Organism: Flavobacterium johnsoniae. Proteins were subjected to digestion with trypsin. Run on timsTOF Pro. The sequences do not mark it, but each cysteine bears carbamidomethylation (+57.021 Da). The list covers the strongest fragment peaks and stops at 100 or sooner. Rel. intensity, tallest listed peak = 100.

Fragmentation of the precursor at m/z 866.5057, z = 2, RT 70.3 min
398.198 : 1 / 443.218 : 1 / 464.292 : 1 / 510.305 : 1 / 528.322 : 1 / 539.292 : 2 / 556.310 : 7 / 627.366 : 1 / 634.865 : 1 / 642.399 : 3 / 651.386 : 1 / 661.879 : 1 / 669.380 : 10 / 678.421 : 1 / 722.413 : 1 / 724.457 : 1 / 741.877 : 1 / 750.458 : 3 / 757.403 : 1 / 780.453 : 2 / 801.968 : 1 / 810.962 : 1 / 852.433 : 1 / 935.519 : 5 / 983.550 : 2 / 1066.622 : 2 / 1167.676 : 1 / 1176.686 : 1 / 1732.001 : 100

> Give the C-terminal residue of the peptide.
Lysine, K.

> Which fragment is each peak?
1732.001 parent+, 556.310 b5+, 935.519 y9+, 983.550 b9+, 539.292 b5-NH3+, 780.453 b7-NH3+, 443.218 b4+, 678.421 y6+, 661.879 b13-NH3++, 464.292 y4+, 1176.686 y11+, 651.386 b6-H2O+, 1167.676 b11+, 634.865 b12++

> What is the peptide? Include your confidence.
LSQNLLKGEALTAFVK (99%)